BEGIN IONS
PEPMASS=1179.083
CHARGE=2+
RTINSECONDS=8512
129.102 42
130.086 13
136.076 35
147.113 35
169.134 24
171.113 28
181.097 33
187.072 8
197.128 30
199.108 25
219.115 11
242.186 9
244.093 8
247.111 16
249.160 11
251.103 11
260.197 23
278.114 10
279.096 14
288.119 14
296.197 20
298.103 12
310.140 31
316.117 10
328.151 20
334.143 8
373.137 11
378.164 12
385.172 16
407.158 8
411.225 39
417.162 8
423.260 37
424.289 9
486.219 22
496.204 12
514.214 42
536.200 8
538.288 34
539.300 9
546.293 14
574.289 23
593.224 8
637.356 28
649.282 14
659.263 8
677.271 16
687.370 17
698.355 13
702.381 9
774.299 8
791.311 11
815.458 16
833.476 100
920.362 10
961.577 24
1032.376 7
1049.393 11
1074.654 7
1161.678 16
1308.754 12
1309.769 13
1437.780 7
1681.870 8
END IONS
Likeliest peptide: PTEGEYNEEFSLKPVVDYLK
Assignment confidence: very high
Chemical formula: C108H161N23O36
Calculated mass: 2356.1475 Da
Explained intensity: 86%
Stretches of unproven order: P1-T2, N7-E8, P14-V15
Peak identities:
147.113 y1
260.197 y2
423.260 y3
538.288 y4
637.356 y5
833.476 y7
961.577 y8
1074.654 y9
1161.678 y10
1308.754 y11
199.108 b2
328.151 b3
385.172 b4
514.214 b5
677.271 b6
920.362 b8
129.102 y1-H2O
130.086 y1-NH3
242.186 y2-H2O
815.458 y7-H2O
181.097 b2-H2O
310.140 b3-H2O
496.204 b5-H2O
659.263 b6-H2O
774.299 b7-NH3
1032.376 b9-NH3
171.113 a2
486.219 a5
649.282 a6
169.134 internal-PV-CO
187.072 internal-EG
197.128 internal-PV
244.093 internal-NE
251.103 internal-DY-CO
278.114 internal-YN
279.096 internal-DY
288.119 internal-TEG
296.197 internal-PVV
373.137 internal-NEE
378.164 internal-VDY
407.158 internal-EYN
411.225 internal-PVVD
417.162 internal-TEGE
424.289 internal-KPVV
536.200 internal-EYNE
574.289 internal-PVVDY
687.370 internal-PVVDYL
136.076 imm(Y)

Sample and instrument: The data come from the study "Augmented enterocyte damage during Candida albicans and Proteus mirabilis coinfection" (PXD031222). The study covers Candida albicans and Proteus mirabilis HI4320. Sample conditions: strain: HI4320; medium: KBM cell culture medium; treatment: none (unconditioned medium); time: 5 h. Proteolysis was carried out with trypsin. What were the spectra measured on? Q Exactive HF.